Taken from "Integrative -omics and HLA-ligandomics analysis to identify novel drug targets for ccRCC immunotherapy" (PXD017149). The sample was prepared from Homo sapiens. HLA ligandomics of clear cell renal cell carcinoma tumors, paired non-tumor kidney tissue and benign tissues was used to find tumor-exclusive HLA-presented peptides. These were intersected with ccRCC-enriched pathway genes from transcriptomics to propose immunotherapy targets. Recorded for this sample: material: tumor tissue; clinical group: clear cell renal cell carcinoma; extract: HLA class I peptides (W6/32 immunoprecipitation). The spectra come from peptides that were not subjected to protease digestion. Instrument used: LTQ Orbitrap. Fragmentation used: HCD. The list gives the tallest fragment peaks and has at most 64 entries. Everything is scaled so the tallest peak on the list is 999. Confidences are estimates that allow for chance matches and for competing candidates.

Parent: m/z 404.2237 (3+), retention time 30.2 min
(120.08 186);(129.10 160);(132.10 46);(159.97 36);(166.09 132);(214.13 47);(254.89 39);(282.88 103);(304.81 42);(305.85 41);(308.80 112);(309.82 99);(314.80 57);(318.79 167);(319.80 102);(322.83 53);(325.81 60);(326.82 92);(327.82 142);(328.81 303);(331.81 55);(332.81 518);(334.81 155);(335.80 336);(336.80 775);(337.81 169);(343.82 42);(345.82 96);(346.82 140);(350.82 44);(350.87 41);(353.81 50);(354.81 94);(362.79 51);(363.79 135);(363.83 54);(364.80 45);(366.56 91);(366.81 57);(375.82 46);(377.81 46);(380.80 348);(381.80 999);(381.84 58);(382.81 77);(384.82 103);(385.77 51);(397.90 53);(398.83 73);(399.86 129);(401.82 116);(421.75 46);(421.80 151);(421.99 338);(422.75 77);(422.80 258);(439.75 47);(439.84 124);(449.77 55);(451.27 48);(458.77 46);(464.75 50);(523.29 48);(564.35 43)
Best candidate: GRFKAEKVEF
Reliability: highly likely, 90%
Mods: none | Error: -1.1 ppm | Backbone bonds with an ion: 3 of 9 | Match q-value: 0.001 | Protein: Receptor-type tyrosine-protein phosphatase gamma (PTPRG, P23470) | Residues the ladder does not order: G1-R2, F3-V8
Interpreted peaks: 166.09 (y1); 214.13 (b2); 458.77 (b8(2+)); 523.29 (b9(2+)); 449.77 (b8-H2O(2+)); 120.08 (immonium F)